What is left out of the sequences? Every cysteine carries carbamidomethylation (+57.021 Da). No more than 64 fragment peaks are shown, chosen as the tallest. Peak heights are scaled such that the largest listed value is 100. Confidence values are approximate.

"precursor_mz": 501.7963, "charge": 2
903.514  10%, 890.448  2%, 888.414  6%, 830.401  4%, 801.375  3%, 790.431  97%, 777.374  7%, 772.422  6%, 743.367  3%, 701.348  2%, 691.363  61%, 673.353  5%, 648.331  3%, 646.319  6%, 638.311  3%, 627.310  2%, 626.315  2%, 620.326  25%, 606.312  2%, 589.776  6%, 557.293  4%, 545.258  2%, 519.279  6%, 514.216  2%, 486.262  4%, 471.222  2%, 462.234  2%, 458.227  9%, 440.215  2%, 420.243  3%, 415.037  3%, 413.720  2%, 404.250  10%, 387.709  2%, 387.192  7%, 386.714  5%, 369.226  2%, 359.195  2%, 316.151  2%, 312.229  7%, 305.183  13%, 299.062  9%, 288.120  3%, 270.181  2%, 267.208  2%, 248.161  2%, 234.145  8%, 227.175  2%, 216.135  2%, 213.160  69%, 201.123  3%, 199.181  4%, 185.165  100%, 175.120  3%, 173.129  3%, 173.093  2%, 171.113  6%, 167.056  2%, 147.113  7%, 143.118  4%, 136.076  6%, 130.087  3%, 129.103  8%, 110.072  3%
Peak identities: y1-H2O = 129.10; y1-NH3 = 130.09; internal VA-CO = 143.12; y1 = 147.11; internal VA = 171.11; internal AT = 173.09; a2 = 185.17; b2 = 213.16; y2-H2O = 216.14; y2 = 234.15; internal ATD = 288.12; y3 = 305.18; b3 = 312.23; internal TDV = 316.15; y8-H2O++ = 386.71; y4 = 404.25; y5 = 519.28; y6 = 620.33; y7-H2O = 673.35; y7 = 691.36; y8-H2O = 772.42; y8 = 790.43; y9 = 903.51
Likeliest peptide: VLVATDVASK
Match confidence: 99%
Matched intensity: 77%
Bond coverage: 9 of 9
Protein match: Probable ATP-dependent RNA helicase DDX41 (DDX41, Q9UJV9)
Protein positions: 485-494
Precursor neutral mass: 1001.578 Da
Order not fixed by the main ion series: none

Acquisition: Organism of origin: Homo sapiens. The peptide ions were fragmented by HCD.